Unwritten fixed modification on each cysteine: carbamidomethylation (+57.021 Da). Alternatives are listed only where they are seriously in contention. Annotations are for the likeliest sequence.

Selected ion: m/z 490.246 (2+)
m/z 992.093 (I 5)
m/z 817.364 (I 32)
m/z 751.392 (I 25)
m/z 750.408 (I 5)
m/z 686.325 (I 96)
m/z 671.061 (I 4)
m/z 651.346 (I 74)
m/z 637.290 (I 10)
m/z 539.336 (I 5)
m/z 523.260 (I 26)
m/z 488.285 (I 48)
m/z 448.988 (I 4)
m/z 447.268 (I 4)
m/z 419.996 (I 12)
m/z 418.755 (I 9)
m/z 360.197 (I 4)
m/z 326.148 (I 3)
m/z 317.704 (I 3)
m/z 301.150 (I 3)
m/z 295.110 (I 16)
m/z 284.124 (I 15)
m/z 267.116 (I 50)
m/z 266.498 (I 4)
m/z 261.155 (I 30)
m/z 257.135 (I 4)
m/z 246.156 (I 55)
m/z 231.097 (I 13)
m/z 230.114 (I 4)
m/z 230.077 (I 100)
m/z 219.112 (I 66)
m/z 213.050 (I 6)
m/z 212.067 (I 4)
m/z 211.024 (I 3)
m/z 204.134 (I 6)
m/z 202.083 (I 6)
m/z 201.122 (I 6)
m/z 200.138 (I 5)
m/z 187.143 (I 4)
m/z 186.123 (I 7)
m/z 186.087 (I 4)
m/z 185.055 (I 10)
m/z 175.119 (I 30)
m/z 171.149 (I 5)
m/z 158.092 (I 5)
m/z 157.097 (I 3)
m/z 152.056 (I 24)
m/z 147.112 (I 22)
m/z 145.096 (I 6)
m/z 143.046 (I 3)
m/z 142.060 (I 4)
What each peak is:
147.112	y1
186.123	y2-H2O
202.083	a2
204.134	y2
212.067	b2-H2O
213.050	b2-NH3
230.077	b2
261.155	y3
301.150	a3
488.285	y6
651.346	y7
750.408	y8
Best match: DNVYGGIGGK
Est. probability: 0.99
Modifications: none
Explained intensity: 35%
From protein: Uncharacterized protein (B0379.7, Q9U3S6)
Precursor neutral mass: 978.477 Da
Order not fixed by the main ion series: D1-N2, G5-I7

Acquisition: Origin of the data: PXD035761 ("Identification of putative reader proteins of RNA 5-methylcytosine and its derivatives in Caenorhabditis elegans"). The sample was obtained from Caenorhabditis elegans. Proteolysis was carried out with trypsin. MS instrument: Q Exactive. Charge deconvolution was applied to those fragments whose charge was readable.